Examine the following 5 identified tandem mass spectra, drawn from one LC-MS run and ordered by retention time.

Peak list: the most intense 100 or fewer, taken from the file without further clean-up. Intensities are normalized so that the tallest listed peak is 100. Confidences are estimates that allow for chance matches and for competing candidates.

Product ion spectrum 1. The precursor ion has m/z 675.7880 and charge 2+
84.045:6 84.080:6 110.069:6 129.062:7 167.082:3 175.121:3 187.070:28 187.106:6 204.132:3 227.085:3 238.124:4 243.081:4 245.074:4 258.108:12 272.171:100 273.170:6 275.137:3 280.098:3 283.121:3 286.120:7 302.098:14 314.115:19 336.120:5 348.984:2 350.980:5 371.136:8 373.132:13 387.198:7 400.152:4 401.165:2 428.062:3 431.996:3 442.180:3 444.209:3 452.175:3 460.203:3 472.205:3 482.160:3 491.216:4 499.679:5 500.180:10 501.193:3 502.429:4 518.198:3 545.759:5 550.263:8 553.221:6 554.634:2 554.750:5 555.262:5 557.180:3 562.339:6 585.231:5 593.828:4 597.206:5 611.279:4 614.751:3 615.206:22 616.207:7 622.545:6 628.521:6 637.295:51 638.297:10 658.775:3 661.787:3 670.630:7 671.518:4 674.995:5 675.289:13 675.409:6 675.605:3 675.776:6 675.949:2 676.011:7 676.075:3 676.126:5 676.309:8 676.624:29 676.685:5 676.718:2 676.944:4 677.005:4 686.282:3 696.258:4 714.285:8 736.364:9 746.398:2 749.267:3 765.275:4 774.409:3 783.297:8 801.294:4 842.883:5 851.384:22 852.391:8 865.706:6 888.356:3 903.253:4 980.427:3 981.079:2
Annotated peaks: 175.121 y1 +R, 272.171 y2 +P, 387.198 y3 +D, 550.263 y4 +Y, 637.295 y5 +S, 736.364 y6 +V, 851.384 y7 +D, 980.427 y8 +E, 554.750 y10²⁺ +AG, 243.081 b2 +[Gln->pyro-Glu]-QM, 314.115 b3 +A, 371.136 b4 +G, 500.180 b5 +E, 615.206 b6 +D, 714.285 b7 +V, 801.294 b8 +S, 482.160 b5-H2O, 597.206 b6-H2O, 696.258 b7-H2O, 783.297 b8-H2O, 84.045 a1, 286.120 a3, 686.282 a7, 187.070 int. GE, 187.106 int. VS, 258.108 int. AGE, 302.098 int. GED, 373.132 int. AGED, 401.165 int. GEDV, 616.207 b6 isotope, 638.297 y5 isotope, 852.391 y7 isotope
Candidate: [Gln->pyro-Glu]-QMAGEDVSYDPR
Assignment confidence: 99%
Close rivals: none
Modifications: cyclisation to pyroglutamate on the N-terminus | Calculated monoisotopic mass: 1349.5558 Da | Share of listed intensity explained: 58% | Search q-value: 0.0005 | Observed mass: 1349.561 Da

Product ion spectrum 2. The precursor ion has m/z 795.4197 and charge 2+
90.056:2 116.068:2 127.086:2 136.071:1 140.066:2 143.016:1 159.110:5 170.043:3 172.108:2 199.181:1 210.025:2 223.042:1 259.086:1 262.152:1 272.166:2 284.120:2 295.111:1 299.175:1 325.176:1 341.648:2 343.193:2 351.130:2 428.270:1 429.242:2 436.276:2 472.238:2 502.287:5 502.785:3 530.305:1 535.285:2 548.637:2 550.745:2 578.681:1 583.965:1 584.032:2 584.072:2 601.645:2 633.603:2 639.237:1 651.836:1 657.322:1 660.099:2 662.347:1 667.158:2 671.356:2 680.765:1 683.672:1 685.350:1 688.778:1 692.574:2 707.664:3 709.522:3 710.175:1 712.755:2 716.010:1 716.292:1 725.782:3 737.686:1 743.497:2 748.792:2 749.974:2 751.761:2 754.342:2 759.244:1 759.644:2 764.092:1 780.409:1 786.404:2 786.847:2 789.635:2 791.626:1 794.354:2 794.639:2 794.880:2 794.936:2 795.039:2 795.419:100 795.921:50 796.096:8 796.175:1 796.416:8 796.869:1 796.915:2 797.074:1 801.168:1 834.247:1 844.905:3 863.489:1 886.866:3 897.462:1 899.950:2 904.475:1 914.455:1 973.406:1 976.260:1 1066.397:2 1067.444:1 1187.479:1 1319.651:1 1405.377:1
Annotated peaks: 428.270 y3 +RPR, 502.287 y8²⁺, 343.193 b4, 472.238 b5 +E, 159.110 a2, 786.404 parent-H2O²⁺, 795.419 parent²⁺, 502.785 y8²⁺ isotope, 795.921 parent²⁺ isotope, 796.416 parent²⁺ 2nd isotope, 796.915 parent²⁺ 3rd isotope
Candidate: SVGVEDVTVFERPR
Assignment confidence: 90%
Close rivals: none
Modifications: none | Calculated monoisotopic mass: 1588.8209 Da | Share of listed intensity explained: 55% | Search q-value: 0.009 | Observed mass: 1588.825 Da

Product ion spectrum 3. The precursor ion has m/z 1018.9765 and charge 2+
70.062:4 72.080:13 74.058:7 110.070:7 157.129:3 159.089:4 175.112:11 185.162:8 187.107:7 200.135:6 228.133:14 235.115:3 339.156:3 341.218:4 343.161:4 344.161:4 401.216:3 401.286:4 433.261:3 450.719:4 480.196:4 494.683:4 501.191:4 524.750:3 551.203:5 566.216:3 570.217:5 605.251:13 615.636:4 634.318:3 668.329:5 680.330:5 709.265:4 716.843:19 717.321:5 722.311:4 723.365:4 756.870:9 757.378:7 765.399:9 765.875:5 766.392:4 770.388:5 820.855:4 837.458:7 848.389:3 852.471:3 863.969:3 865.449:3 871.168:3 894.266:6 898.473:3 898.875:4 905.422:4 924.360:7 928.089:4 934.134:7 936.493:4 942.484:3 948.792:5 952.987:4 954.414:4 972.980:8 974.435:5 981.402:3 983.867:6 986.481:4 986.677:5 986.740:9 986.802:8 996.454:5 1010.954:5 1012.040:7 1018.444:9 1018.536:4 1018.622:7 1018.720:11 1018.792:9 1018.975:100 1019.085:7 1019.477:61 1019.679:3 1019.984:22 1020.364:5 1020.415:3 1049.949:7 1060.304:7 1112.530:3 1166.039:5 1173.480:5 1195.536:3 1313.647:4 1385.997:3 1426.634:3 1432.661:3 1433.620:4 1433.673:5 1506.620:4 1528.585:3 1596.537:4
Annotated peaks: 936.493 y8, 668.329 y11²⁺ +HDF, 716.843 y12²⁺ +P, 905.422 y15²⁺ +DFD, 228.133 b2 +NL, 343.161 b3 +D, 605.251 b5 +FD, 954.414 b8 +PHD, 1426.634 b12-NH3, 1018.975 parent²⁺, 110.070 immonium H, 1019.477 parent²⁺ isotope, 1019.984 parent²⁺ 2nd isotope
Candidate: NLDFDPHDFLTQFNTGR
Assignment confidence: 90%
Close rivals: none
Modifications: none | Calculated monoisotopic mass: 2035.9388 Da | Share of listed intensity explained: 38% | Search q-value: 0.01 | Observed mass: 2035.938 Da

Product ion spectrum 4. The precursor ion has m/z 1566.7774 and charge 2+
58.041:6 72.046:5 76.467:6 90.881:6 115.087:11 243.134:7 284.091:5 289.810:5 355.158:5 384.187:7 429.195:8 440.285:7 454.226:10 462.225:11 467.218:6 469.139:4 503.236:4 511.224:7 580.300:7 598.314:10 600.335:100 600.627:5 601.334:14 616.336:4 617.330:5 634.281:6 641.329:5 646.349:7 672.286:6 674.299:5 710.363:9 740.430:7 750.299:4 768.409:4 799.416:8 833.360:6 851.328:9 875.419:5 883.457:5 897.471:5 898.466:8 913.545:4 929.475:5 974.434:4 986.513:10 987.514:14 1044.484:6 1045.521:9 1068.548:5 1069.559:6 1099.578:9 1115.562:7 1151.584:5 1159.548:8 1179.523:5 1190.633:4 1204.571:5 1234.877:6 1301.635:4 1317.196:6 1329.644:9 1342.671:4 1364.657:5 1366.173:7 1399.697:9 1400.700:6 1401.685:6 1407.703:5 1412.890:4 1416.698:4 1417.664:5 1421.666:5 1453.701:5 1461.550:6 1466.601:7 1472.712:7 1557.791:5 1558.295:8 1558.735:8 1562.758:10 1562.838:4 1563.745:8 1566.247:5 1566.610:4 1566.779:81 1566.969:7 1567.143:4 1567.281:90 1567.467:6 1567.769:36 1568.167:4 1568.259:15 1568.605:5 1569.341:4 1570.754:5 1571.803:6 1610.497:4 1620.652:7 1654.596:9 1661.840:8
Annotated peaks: 600.335 y5, 929.475 y8 +SEI, 986.513 y9 +G, 1099.578 y10 +L, 1342.671 y12 +NE, 1399.697 y13 +G, 1562.758 y14 +Y, 1661.840 y15 +V, 987.514 y19²⁺, 1366.173 y26²⁺, 1416.698 y27²⁺ +T, 503.236 b6, 616.336 b7 +L, 1159.548 b12, 1329.644 b14 +GI, 1570.754 b17 +AAV, 1407.703 y27-H2O²⁺, 384.187 b5-H2O, 598.314 b7-H2O, 768.409 b9-H2O, 897.471 b10-H2O, 1453.701 b16-H2O, 1557.791 parent-H2O²⁺, 1566.779 parent²⁺, 355.158 int. PQE, 429.195 int. GLEE, 454.226 int. PQEV, 601.334 y5 isotope, 1400.700 y13 isotope, 1558.295 parent-H2O²⁺ isotope, 1567.281 parent²⁺ isotope
Candidate: GGSVTTLGLEEDGIAAVYGNELGSEIPQEVK
Assignment confidence: 90%
Close rivals: none
Modifications: none | Calculated monoisotopic mass: 3131.5510 Da | Share of listed intensity explained: 51% | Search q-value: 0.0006 | Observed mass: 3131.540 Da

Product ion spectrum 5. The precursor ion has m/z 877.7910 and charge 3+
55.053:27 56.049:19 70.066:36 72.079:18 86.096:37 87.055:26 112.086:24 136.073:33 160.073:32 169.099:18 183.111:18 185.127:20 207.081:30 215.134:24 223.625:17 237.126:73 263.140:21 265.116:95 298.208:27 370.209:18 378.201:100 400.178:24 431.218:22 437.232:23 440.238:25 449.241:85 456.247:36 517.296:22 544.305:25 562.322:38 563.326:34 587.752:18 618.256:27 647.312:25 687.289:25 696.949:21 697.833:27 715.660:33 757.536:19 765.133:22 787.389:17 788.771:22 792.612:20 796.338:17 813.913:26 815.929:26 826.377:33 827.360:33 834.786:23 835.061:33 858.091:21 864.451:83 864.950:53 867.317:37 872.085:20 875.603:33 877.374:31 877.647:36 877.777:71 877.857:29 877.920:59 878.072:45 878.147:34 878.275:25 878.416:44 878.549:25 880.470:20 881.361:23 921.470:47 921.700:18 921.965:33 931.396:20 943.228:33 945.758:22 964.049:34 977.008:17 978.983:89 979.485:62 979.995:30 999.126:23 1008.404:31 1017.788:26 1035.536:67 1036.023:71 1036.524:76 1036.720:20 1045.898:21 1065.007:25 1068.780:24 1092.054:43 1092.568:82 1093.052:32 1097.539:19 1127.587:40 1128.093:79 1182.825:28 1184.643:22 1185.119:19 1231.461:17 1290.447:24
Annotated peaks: 223.625 y3²⁺ +RDR, 815.929 y15²⁺, 864.451 y16²⁺ +P, 921.470 y17²⁺ +N, 978.983 y18²⁺ +D, 1035.536 y19²⁺ +L, 1092.054 y20²⁺ +L, 1127.587 y21²⁺ +A, 265.116 b2 +TY, 378.201 b3 +L, 449.241 b4 +A, 562.322 b5 +L, 544.305 b5-H2O, 237.126 a2, 456.247 int. LLDN, 70.066 immonium P, 72.079 immonium V, 86.096 immonium L/I, 87.055 immonium N, 112.086 immonium R-NH3, 136.073 immonium Y, 864.950 y16²⁺ isotope, 921.965 y17²⁺ isotope, 979.485 y18²⁺ isotope, 979.995 y18²⁺ 2nd isotope, 1128.093 y21²⁺ isotope
Candidate: TYLALLDNPGSTVAELAEVLDRDR
Assignment confidence: 90%
Close rivals: none
Modifications: none | Calculated monoisotopic mass: 2630.3552 Da | Share of listed intensity explained: 38% | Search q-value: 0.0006 | Observed mass: 2630.351 Da

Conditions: Sample origin: Haloferax mediterranei ATCC 33500. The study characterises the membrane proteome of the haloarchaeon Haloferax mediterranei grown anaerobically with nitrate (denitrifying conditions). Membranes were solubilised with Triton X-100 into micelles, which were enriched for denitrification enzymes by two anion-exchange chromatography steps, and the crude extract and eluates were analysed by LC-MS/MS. Recorded for this sample: strain: R-4 (ATCC 33500); material: membrane fraction (detergent micelles); genotype: wild type; treatment: anaerobic with 50 mM nitrate (denitrifying); time: 6 days anaerobic incubation; medium: 20% salt water with 0.5% yeast extract; extract: Triton X-100 solubilised membrane proteins; method: reversed-phase peptide LC, positive ESI QTOF, Auto MS/MS. Enzymatic digestion was performed using trypsin. Fragment ions were generated by CID.